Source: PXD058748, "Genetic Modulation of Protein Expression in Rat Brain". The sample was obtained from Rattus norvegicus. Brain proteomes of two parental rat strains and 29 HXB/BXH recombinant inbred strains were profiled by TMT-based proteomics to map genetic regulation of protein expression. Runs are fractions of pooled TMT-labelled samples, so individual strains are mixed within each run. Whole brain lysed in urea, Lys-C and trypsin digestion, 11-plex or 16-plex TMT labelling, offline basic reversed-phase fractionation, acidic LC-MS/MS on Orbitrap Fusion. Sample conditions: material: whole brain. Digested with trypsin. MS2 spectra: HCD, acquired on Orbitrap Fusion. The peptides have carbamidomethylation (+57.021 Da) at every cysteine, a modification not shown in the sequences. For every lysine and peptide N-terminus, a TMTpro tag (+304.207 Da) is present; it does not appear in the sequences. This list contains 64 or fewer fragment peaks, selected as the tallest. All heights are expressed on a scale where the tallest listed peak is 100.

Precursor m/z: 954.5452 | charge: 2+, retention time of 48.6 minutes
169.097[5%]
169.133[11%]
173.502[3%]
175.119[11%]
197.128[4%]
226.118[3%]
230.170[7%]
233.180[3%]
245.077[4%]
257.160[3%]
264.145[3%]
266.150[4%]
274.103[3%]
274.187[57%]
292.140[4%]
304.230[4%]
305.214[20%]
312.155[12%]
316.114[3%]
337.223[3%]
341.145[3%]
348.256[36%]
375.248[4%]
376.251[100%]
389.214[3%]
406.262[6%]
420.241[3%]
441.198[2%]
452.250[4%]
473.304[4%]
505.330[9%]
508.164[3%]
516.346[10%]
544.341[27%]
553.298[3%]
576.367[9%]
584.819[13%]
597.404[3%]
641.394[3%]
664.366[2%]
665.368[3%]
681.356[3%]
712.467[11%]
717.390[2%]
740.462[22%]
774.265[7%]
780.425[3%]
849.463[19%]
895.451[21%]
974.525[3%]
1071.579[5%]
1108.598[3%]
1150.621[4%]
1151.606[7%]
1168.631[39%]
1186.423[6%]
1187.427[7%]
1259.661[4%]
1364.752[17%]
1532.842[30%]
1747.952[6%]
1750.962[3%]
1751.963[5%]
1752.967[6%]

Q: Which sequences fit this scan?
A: APAPVPPGTVTQVDVR
Assignment confidence: 99%
Other contenders: nothing close

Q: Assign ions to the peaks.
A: 376.251 is b1; 274.187 is y2; 1168.631 is y11; 348.256 is a1; 1532.842 is y15; 544.341 is b3; 740.462 is b5; 305.214 is cleaved tag; 1364.752 is y13; 584.819 is y11^2; 169.133 is int PV-CO; 175.119 is y1; 712.467 is a5; 516.346 is a3; 1151.606 is y11-NH3; 1071.579 is y10; 169.097 is int PA; 197.128 is int PV; 473.304 is b2; 1150.621 is y11-H2O; 452.250 is int PPGTV; 266.150 is int PAP; 974.525 is y9; 389.214 is y3; 257.160 is y2-NH3; 641.394 is b4; 553.298 is int PPGTVT; 717.390 is y6

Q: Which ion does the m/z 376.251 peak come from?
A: The ion observed at m/z 376.251 is b1. It represents the first residue (A), charge 1+.

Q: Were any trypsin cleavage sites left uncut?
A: No.

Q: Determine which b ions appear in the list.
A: b1, b2, b3, b4 and b5.

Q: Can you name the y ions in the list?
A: y1, y2, y3, y6, y9, y10, y11, y13 and y15.